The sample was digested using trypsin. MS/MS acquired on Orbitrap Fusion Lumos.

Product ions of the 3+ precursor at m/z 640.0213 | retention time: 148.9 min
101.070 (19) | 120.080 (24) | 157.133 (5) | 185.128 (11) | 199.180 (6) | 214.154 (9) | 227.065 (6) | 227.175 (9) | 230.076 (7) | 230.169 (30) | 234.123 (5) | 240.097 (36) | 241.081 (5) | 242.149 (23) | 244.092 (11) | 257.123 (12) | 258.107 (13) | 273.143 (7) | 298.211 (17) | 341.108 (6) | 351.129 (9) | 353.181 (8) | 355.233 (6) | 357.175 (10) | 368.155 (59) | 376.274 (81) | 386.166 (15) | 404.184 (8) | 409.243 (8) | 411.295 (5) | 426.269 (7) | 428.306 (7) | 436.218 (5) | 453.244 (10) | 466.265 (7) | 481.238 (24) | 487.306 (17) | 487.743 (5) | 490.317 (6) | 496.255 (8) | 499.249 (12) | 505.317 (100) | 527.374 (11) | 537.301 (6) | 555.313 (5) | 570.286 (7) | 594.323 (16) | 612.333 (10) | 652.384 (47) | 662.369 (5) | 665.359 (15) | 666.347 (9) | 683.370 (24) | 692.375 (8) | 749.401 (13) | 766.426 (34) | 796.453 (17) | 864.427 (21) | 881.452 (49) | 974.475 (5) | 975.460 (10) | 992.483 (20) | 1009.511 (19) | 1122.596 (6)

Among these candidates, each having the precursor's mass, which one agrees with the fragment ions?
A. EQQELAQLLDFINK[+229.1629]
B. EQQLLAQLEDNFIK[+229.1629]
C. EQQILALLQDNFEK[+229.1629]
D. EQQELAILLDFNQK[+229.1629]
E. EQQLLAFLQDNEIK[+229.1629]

The answer is C, EQQILALLQDNFEK[+229.1629]. Matching the b and y ions to the spectrum gives 4 for A, 6 for B, 13 for C, 3 for D and 6 for E.

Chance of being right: 99%
Peaks accounted for: 101.070 Q immonium; 120.080 F immonium; 157.133 internal-LA-CO; 185.128 internal-LA; 199.180 internal-IL-CO; 214.154 internal-QI-CO; 227.175 internal-IL; 230.076 internal-DN; 230.169 tag ion; 240.097 b2-H2O; 241.081 b2-NH3; 242.149 internal-QI; 244.092 internal-QD; 257.123 internal-QQ; 258.107 b2; 298.211 internal-ILA; 355.233 internal-QIL; 357.175 internal-LQD; 368.155 b3-H2O; 376.274 y1; 386.166 b3; 411.295 internal-ILAL; 426.269 internal-QILA; 481.238 b4-H2O; 487.306 y2-H2O; 496.255 y6-H2O++; 499.249 b4; 505.317 y2; 594.323 b5-H2O; 612.333 b5; 652.384 y3; 665.359 b6-H2O; 666.347 b6-NH3; 683.370 b6; 749.401 y4-NH3; 766.426 y4; 796.453 b7; 864.427 y5-NH3; 881.452 y5; 992.483 y6-NH3; 1009.511 y6; 1122.596 y7